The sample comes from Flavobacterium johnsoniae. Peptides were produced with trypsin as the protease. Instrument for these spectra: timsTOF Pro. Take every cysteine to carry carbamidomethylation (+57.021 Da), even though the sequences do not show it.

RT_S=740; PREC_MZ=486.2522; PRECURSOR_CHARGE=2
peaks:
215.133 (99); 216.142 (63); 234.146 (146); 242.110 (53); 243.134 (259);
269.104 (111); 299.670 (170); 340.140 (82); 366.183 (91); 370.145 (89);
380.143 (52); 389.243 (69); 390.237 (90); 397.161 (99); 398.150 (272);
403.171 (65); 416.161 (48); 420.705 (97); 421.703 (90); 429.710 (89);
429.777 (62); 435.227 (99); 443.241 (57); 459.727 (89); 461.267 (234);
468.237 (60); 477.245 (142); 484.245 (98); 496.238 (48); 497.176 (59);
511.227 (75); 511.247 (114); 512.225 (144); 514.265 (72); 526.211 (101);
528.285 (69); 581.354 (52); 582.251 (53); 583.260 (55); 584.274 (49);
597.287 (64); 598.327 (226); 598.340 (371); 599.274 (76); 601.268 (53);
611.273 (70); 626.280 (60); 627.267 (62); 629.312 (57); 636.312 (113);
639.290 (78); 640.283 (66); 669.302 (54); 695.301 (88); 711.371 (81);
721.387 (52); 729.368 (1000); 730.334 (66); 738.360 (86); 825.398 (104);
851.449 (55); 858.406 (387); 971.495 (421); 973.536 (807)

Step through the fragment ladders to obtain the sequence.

The neutral mass calculated from the precursor m/z 486.2522 and charge 2+ is 970.490 Da.

y series, read from the C-terminus, starting from water plus a proton (19.018):
y2 234.146: +215.128 = a mass that would fit K + S
y ion 390.237: +156.091 = a mass that would fit R, or G + V
y ion 461.267: +71.030 = A
y ion 598.327: +137.060 = H
y ion 729.368: +131.041 = M
y ion 858.406: +129.038 = E
Subtracting the last y ion from MH+: 113.09 = L/I

Stepping through the b ions from the N-terminus, beginning from a proton (1.007):
b2 243.134: +242.127 = a mass that would fit E + L/I, or K + N
b4 511.227: +268.093 = a mass that would fit H + M
b ion 639.290: +128.063 = a mass that would fit Q, or A + G
b ion 738.360: +99.070 = V
b ion 825.398: +87.038 = S
Final b -> MH+ less water: 128.09 = K

From b 639.290, y 390.237 and the neutral mass: 57.02 = G

For the matched peptide, IEMHAGVSK, the calculated mass is 970.491 Da. Caveat: nothing in these steps tells L from I.

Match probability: 99%
Labelled peaks:
ion	m/z
y2	234.146
y4	390.237
y5	461.267
y6	598.327
y6(2+)	299.670
y7	729.368
y8	858.406
y8(2+)	429.710
b2	243.134
b4	511.227
b6	639.290
b7	738.360
b8	825.398
y7-H2O	711.371
y8-H2O(2+)	420.705
prec-H2O(2+)	477.245
prec	971.495
int(EMH)	398.150